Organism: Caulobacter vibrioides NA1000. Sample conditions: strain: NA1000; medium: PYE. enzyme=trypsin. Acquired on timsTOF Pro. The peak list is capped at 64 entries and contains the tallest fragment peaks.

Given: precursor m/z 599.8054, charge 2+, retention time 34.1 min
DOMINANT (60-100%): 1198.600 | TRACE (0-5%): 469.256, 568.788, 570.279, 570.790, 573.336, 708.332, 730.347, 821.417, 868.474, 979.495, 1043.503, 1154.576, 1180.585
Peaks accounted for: 469.256 y3 +FFR, 730.347 b6, 1198.600 precursor
Likeliest peptide: RPTPYDFFR - 60%